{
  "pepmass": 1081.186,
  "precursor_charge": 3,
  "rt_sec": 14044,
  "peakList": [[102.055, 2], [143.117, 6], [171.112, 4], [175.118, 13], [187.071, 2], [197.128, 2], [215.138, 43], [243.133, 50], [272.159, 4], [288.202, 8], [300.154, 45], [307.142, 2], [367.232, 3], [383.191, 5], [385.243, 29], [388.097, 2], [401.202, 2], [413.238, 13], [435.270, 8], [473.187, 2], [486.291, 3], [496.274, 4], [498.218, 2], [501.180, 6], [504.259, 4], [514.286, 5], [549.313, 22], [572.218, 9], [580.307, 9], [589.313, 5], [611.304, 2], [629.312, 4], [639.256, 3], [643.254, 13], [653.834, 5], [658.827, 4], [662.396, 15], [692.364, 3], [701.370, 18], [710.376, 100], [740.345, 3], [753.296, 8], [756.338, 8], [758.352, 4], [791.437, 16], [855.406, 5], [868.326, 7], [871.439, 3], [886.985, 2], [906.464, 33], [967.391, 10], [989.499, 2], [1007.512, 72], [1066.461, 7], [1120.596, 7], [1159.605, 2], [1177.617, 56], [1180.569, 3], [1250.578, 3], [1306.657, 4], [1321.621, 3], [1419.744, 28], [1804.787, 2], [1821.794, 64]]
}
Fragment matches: 710.376 y12^2+, 1007.512 y8, 1177.617 y10, 243.133 internal-EL, 300.154 internal-LEG, 215.138 internal-LT, 906.464 y7, 1419.744 y12, 549.313 y4, 701.370 y12-18^2+, 791.437 y6, 662.396 y5, 413.238 internal-LEGL, 175.118 y1, 580.307 y10-18^2+, 435.270 y3, 288.202 y2, 1120.596 y9, 143.117 internal-GL-28, 589.313 y10^2+, 653.834 y11^2+, 272.159 internal-GLT, 1306.657 y11, 171.112 internal-GL, 504.259 y8^2+, 187.071 internal-EG, 1159.605 y10-18, 401.202 internal-EGLT, 102.055 imm E, 197.128 internal-LT-18, 989.499 y8-18
Rank 1: (+43.01)-DVDEAYMNKVELESRLEGLTDEINFLR
Posterior probability: 0.90
Protein: Keratin, type II cytoskeletal 8 (KRT8, P05787) | Position in protein: 199-225 | Species: Homo sapiens | Measured neutral mass: 3240.536 Da

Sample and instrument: The sample is from Homo sapiens. Digestion: trypsin. The experiment used HCD for fragmentation.